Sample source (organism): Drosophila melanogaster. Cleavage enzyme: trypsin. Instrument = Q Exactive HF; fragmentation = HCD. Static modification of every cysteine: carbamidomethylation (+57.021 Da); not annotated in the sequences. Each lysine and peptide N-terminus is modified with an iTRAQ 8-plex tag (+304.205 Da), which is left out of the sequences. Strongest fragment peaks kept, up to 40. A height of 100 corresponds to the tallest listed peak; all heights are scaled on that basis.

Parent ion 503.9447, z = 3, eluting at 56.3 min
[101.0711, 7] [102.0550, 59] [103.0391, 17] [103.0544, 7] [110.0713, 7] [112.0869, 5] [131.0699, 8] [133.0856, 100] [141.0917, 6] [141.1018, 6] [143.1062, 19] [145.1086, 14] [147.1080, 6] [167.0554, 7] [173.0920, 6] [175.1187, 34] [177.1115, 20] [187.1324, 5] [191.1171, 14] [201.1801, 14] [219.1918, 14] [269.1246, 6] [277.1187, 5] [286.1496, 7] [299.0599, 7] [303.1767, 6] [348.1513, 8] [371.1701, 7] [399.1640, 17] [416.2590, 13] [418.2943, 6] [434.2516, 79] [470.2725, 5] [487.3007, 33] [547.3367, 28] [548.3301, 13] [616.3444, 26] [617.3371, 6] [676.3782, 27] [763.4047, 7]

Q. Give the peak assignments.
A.
* 175.1187 = y1 +R
* 303.1767 = y2 +Q
* 416.2590 = y3 +L
* 487.3007 = y4 +A
* 616.3444 = y5 +E
* 763.4047 = y6 +F
* 434.2516 = b1 +E
* 547.3367 = b2 +I
* 676.3782 = b3 +E
* 286.1496 = y2-NH3
* 470.2725 = y4-NH3
* 348.1513 = internal EAF
* 101.0711 = imm Q
* 102.0550 = imm E
* 112.0869 = imm R-NH3

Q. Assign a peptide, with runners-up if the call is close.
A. EIEAFEALQR
Match confidence: 0.99
Not ruled out: n/a